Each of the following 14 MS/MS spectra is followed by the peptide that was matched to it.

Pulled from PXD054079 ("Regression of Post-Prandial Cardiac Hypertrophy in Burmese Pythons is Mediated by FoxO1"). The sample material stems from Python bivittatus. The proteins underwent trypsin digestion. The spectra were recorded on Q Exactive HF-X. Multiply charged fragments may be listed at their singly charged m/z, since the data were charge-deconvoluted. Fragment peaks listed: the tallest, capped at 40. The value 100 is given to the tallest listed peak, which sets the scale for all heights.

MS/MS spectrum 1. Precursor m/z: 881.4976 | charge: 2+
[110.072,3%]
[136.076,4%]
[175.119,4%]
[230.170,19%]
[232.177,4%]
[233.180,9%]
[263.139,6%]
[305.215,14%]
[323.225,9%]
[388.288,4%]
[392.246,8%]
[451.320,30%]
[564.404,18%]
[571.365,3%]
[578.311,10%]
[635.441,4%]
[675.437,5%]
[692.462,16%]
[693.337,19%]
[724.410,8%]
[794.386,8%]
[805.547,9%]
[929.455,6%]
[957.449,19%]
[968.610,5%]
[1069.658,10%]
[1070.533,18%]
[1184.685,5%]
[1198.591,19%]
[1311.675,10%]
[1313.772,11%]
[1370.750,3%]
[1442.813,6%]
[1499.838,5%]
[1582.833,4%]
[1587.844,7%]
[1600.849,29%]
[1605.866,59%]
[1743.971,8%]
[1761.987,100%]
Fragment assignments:
y1: 451.320
y2: 564.404
y3: 692.462
y4: 805.547
y5: 968.610
y6: 1069.658
y7: 1184.685
y9: 1370.750
b1: 392.246
b3: 578.311
b4: 693.337
b5: 794.386
b6: 957.449
b7: 1070.533
b8: 1198.591
b9: 1311.675
y3-NH3: 675.437
a6: 929.455
precursor: 1761.987
Imm-Y: 136.076
intact tag: 305.215
Interpretation: [TMTpro]-SADDTYIQLK[TMTpro]
How sure: high, 99%
Chemical formula: C66[13C]14H130N14[15N]4O25; Mass error: +0.0 ppm; Observed mass: 1760.981 Da

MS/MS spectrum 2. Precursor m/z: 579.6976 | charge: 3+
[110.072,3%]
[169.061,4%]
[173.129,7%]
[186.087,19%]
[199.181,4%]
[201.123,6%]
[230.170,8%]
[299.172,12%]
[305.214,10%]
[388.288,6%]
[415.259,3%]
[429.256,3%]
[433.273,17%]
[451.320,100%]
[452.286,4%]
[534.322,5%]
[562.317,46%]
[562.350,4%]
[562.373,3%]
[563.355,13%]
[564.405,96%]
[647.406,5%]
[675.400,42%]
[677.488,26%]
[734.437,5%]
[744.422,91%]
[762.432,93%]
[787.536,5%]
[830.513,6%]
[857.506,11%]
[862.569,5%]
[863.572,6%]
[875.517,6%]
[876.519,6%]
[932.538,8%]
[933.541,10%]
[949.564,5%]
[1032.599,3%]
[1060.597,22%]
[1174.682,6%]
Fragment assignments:
y1: 451.320
y2: 564.405
y3: 677.488
y5: 862.569
b1: 433.273
b2: 562.317
b3: 675.400
b4: 762.432
b5: 875.517
b6: 932.538
b7: 1060.597
y4-H2O: 787.536
b4-H2O: 744.422
b5-H2O: 857.506
a2: 534.322
a3: 647.406
a4: 734.437
a7: 1032.599
internal LS-CO: 173.129
internal GQ: 186.087
internal LS: 201.123
internal IGQ: 299.172
intact tag: 305.214
b5 isotope: 876.519
Interpretation: [TMTpro]-QELSIGQLLK[TMTpro]
How sure: high, 99%
Chemical formula: C66[13C]14H139N15[15N]4O22; Mass error: +1.0 ppm; Observed mass: 1736.071 Da

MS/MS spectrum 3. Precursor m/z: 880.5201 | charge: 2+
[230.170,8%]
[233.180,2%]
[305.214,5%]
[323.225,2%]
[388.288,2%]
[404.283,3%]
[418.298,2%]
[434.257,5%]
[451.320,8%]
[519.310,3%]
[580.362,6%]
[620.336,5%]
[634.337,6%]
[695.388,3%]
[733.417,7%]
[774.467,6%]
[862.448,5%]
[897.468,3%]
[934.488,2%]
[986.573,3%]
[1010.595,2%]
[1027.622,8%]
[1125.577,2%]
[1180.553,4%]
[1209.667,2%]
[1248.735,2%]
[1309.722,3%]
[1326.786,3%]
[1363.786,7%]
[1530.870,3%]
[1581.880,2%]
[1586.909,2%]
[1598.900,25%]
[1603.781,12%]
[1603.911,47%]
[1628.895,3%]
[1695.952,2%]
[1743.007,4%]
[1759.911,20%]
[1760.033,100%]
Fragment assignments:
y1: 451.320
y2: 580.362
y4: 774.467
y6: 1027.622
y8: 1326.786
b1: 434.257
b2: 620.336
b3: 733.417
b5: 986.573
b8: 1309.722
y6-NH3: 1010.595
precursor: 1760.033
intact tag: 305.214
Interpretation: [TMTpro]-EWIPRPPEK[TMTpro]
How sure: high, 99%
Chemical formula: C70[13C]14H132N16[15N]4O20; Mass error: -1.2 ppm; Observed mass: 1759.026 Da

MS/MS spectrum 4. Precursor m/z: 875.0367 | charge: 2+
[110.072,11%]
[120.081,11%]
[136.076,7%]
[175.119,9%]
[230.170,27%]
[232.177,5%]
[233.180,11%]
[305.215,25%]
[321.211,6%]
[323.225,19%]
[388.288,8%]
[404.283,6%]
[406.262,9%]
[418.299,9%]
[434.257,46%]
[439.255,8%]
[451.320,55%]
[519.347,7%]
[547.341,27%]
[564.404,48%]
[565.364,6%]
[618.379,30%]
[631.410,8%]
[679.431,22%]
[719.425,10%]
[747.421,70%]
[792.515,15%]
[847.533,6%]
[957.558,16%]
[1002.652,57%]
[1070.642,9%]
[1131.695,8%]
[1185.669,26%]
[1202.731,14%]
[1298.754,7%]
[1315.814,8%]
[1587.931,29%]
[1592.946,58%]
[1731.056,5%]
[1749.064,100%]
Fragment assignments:
y1: 451.320
y2: 564.404
y3: 679.431
y4: 792.515
y6: 1002.652
y7: 1131.695
y8: 1202.731
y9: 1315.814
b1: 434.257
b2: 547.341
b3: 618.379
b4: 747.421
b6: 957.558
b7: 1070.642
b8: 1185.669
b9: 1298.754
a1: 406.262
a2: 519.347
a4: 719.425
precursor: 1749.064
internal PLLD: 439.255
intact tag: 305.215
Interpretation: [TMTpro]-EIAEPLLDLK[TMTpro]
How sure: high, 99%
Chemical formula: C68[13C]14H139N13[15N]4O23; Mass error: +0.4 ppm; Observed mass: 1748.059 Da

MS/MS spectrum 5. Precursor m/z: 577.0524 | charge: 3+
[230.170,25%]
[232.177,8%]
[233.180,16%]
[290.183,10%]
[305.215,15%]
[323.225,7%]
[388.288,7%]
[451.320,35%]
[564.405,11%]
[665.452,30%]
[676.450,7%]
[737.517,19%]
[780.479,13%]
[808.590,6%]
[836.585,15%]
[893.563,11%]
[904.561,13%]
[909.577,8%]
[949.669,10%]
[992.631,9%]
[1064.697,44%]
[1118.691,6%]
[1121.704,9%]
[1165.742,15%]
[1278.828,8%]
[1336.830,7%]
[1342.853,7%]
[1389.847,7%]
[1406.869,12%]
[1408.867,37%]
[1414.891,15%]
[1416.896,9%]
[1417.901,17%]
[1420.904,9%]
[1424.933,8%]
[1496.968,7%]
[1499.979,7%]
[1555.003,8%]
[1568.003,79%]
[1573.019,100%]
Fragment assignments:
y1: 451.320
y2: 564.405
y3: 665.452
y4: 780.479
y5: 893.563
y6: 992.631
b1: 737.517
b2: 836.585
b3: 949.669
b4: 1064.697
b5: 1165.742
b6: 1278.828
a2: 808.590
intact tag: 305.215
Interpretation: [TMTpro]-K[TMTpro]VLDTIK[TMTpro]
How sure: high, 99%
Chemical formula: C61[13C]21H144N12[15N]6O20; Mass error: +1.3 ppm; Observed mass: 1728.135 Da

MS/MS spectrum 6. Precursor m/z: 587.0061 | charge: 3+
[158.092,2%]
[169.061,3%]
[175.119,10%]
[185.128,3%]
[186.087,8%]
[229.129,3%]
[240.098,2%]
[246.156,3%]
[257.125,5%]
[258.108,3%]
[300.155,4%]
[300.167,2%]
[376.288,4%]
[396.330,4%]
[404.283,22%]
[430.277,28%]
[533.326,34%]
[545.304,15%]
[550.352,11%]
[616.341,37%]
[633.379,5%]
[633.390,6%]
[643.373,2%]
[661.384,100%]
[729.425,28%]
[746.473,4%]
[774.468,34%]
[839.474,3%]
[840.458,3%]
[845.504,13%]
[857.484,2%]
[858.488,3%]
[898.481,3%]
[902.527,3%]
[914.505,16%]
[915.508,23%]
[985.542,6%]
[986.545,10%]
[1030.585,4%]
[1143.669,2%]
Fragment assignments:
y1: 175.119
y2: 246.156
y4: 430.277
y5: 545.304
y6: 616.341
y7: 729.425
y8: 857.484
y9: 914.505
y10: 985.542
b1: 404.283
b2: 533.326
b3: 661.384
b4: 774.468
b5: 845.504
b6: 902.527
b7: 1030.585
b8: 1143.669
y1-NH3: 158.092
y2-NH3: 229.129
y3-NH3: 300.167
y8-H2O: 839.474
y8-NH3: 840.458
b3-H2O: 643.373
a1: 376.288
a3: 633.390
a4: 746.473
internal LA: 185.128
internal GQ: 186.087
internal EQ-H2O: 240.098
internal AGQ: 257.125
internal EQ: 258.108
internal LAD: 300.155
Interpretation: [TMTpro]-VEQLAGQLADLAAR
How sure: high, 99%
Chemical formula: C70[13C]7H132N20[15N]2O24; Mass error: +0.2 ppm; Observed mass: 1757.996 Da

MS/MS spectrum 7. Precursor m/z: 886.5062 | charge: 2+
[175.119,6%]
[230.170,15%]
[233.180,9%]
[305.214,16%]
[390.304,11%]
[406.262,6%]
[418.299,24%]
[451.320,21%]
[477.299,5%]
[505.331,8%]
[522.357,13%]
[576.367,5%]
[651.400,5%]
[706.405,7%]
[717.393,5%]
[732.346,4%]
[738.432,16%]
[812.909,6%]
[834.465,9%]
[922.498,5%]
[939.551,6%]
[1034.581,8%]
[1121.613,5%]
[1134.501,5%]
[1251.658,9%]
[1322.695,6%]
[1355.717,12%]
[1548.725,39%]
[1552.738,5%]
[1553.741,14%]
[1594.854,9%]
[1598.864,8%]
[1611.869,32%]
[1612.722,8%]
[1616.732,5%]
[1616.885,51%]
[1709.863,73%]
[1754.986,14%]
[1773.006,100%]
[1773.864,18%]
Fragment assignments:
y1: 451.320
y2: 522.357
y3: 651.400
y4: 738.432
b1: 418.299
b2: 505.331
b4: 706.405
b5: 834.465
b7: 1034.581
b8: 1121.613
a1: 390.304
intact tag: 305.214
Interpretation: [TMTpro]-ISSNQSLSEAK[TMTpro]
How sure: high, 99%
Chemical formula: C63[13C]14H132N16[15N]4O26; Mass error: +0.3 ppm; Observed mass: 1770.998 Da

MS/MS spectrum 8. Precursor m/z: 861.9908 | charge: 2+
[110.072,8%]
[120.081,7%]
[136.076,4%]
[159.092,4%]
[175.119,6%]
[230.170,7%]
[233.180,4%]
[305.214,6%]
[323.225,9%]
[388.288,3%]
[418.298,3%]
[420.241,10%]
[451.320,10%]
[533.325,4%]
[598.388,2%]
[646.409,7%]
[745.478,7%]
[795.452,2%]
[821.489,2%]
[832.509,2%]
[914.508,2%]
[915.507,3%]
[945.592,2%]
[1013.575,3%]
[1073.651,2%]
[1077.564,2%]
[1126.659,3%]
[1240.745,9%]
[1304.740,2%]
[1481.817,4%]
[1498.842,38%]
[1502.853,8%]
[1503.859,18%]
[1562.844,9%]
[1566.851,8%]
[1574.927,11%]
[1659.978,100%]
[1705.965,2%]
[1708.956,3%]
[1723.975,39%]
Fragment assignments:
y1: 175.119
y9: 1077.564
b1: 420.241
b2: 533.325
b3: 646.409
b4: 745.478
b5: 832.509
b6: 945.592
b7: 1073.651
y8-CH4SO: 914.508
y9-CH4SO: 1013.575
y10-CH4SO: 1126.659
intact tag: 305.214
Interpretation: [TMTpro]-DLLVSIQM[Oxidation]QLSR
How sure: fairly high, 90%
Chemical formula: C68[13C]7H132N18[15N]2O23S; Mass error: +0.0 ppm; Observed mass: 1721.967 Da

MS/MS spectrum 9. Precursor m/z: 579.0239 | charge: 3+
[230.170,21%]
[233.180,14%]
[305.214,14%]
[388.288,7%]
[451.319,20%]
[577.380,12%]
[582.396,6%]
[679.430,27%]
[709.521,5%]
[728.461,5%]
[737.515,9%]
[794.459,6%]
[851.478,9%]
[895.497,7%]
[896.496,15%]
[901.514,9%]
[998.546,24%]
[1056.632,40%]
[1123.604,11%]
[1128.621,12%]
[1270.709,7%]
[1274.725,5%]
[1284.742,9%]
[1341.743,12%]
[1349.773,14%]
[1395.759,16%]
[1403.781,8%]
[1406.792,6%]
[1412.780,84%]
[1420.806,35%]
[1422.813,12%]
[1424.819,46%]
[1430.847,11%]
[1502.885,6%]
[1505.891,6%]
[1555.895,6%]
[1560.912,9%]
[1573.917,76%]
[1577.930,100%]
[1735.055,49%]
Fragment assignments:
y1: 451.319
y3: 679.430
y4: 794.459
y5: 851.478
y6: 998.546
b1: 737.515
b4: 1056.632
b6: 1284.742
a1: 709.521
precursor: 1735.055
intact tag: 305.214
Interpretation: [TMTpro]-K[TMTpro]FGDVEK[TMTpro]
How sure: high, 99%
Chemical formula: C61[13C]21H134N12[15N]6O21; Mass error: +0.1 ppm; Observed mass: 1734.050 Da

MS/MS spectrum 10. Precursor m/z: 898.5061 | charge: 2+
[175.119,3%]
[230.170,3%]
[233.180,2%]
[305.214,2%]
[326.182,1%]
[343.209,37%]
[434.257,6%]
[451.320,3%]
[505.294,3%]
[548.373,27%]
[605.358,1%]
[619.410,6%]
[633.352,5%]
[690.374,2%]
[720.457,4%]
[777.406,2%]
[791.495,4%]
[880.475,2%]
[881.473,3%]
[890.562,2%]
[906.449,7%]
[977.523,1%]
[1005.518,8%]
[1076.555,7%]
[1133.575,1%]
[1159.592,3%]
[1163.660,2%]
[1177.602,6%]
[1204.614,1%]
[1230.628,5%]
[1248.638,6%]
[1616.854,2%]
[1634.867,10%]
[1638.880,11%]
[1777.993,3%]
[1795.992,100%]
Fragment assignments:
y1: 451.320
y2: 548.373
y3: 619.410
y4: 720.457
y5: 791.495
y6: 890.562
y9: 1163.660
b1: 434.257
b2: 505.294
b3: 633.352
b4: 690.374
b5: 777.406
b6: 906.449
b7: 1005.518
b8: 1076.555
b9: 1177.602
b10: 1248.638
b9-H2O: 1159.592
b10-H2O: 1230.628
a3: 605.358
a7: 977.523
intact tag: 305.214
Interpretation: [TMTpro]-EAQGSEVATAPK[TMTpro]
How sure: high, 99%
Chemical formula: C65[13C]14H132N16[15N]4O26; Mass error: +0.2 ppm; Observed mass: 1794.998 Da

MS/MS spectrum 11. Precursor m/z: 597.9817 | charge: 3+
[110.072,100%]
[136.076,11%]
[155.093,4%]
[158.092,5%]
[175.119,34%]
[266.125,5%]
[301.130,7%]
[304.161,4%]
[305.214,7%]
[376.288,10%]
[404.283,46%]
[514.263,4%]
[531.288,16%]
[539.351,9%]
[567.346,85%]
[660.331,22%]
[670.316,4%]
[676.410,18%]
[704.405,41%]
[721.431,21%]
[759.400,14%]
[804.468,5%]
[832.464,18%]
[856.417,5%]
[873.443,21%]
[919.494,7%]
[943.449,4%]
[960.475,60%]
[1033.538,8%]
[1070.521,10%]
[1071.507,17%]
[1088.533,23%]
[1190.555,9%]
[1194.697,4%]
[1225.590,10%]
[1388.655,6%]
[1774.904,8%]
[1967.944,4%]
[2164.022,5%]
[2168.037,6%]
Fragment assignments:
y1: 175.119
y2: 304.161
y4: 531.288
y5: 660.331
y6: 759.400
y7: 873.443
y8: 960.475
y9: 1088.533
y10: 1225.590
y11: 1388.655
b1: 404.283
b2: 567.346
b3: 704.405
b4: 832.464
b5: 919.494
b6: 1033.538
y1-NH3: 158.092
y4-NH3: 514.263
y7-NH3: 856.417
y8-NH3: 943.449
y9-H2O: 1070.521
y9-NH3: 1071.507
a1: 376.288
a2: 539.351
a3: 676.410
a4: 804.468
internal HQ: 266.125
internal YH: 301.130
Imm-H: 110.072
Imm-Y: 136.076
intact tag: 305.214
Interpretation: [TMTpro]-VYHQSNVENLER
How sure: high, 99%
Chemical formula: C71[13C]7H123N21[15N]2O25; Mass error: -0.2 ppm; Observed mass: 1790.923 Da

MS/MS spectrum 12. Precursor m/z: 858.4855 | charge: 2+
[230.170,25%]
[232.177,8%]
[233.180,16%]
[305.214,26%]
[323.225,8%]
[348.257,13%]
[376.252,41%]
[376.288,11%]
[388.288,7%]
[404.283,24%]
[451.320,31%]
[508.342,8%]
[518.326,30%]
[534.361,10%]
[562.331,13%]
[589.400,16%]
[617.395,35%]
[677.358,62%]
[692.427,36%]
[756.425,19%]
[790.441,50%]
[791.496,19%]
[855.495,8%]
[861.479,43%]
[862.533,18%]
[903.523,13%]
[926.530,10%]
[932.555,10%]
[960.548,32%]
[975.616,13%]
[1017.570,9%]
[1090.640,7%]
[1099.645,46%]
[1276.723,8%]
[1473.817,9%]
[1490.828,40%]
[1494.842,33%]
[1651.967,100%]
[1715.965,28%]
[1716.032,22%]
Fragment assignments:
y1: 451.320
y4: 756.425
y5: 855.495
y6: 926.530
b1: 376.252
b2: 562.331
b3: 677.358
b4: 790.441
b5: 861.479
b6: 960.548
b7: 1017.570
y2-CH4SO: 534.361
y4-CH4SO: 692.427
y5-CH4SO: 791.496
y6-CH4SO: 862.533
y7-CH4SO: 975.616
y8-CH4SO: 1090.640
y9-CH4SO: 1276.723
a1: 348.257
a6: 932.555
precursor: 1715.965
intact tag: 305.214
Interpretation: [TMTpro]-AWDIAVGTM[Oxidation]K[TMTpro]
How sure: high, 99%
Chemical formula: C65[13C]14H128N14[15N]4O21S; Mass error: -0.5 ppm; Observed mass: 1714.956 Da

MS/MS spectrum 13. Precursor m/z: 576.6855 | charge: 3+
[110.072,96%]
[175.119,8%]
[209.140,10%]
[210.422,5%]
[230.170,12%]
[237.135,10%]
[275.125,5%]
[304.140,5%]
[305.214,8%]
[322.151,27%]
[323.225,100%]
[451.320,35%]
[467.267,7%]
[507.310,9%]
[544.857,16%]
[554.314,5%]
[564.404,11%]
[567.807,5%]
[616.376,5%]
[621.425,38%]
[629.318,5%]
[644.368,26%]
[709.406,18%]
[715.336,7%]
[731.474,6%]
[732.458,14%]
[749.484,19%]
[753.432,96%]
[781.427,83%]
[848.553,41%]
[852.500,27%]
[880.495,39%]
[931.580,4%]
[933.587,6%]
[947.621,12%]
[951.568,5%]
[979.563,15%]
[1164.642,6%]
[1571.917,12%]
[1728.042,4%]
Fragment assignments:
y1: 451.320
y2: 564.404
y3: 621.425
y4: 749.484
y5: 848.553
y6: 947.621
b2: 507.310
b3: 644.368
b4: 781.427
b5: 880.495
b6: 979.563
b7++: 554.314
b8: 1164.642
y4-H2O: 731.474
y4-NH3: 732.458
a3: 616.376
a4: 753.432
a5: 852.500
a6: 951.568
precursor: 1728.042
internal HV-CO: 209.140
internal HV: 237.135
internal HH: 275.125
Imm-H: 110.072
intact tag: 305.214
Interpretation: [TMTpro]-TTHHVVQGLK[TMTpro]
How sure: high, 99%
Chemical formula: C65[13C]14H132N18[15N]4O20; Mass error: +0.4 ppm; Observed mass: 1727.035 Da

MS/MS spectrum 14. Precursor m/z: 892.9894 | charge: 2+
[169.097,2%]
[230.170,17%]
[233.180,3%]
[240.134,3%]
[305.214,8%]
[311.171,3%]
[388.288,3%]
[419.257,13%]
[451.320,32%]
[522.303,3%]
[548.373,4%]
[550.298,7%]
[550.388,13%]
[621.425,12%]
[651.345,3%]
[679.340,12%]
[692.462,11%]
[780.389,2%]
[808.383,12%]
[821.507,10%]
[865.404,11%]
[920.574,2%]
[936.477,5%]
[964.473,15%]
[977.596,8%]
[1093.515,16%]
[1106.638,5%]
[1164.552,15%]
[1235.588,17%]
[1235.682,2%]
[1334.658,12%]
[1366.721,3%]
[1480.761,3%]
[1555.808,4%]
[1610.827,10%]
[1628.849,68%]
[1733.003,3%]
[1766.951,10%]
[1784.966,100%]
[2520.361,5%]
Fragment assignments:
y1: 451.320
y2: 550.388
y3: 621.425
y4: 692.462
y5: 821.507
y6: 920.574
y7: 977.596
y8: 1106.638
y9: 1235.682
y10: 1366.721
b1: 419.257
b2: 550.298
b3: 679.340
b4: 808.383
b5: 865.404
b6: 964.473
b7: 1093.515
b8: 1164.552
b9: 1235.588
b10: 1334.658
a2: 522.303
a3: 651.345
a4: 780.389
a6: 936.477
precursor: 1784.966
intact tag: 305.214
Interpretation: [TMTpro]-NMEEGVEAAVK[TMTpro]
How sure: high, 99%
Chemical formula: C64[13C]14H131N15[15N]4O25S; Mass error: +0.4 ppm; Observed mass: 1783.964 Da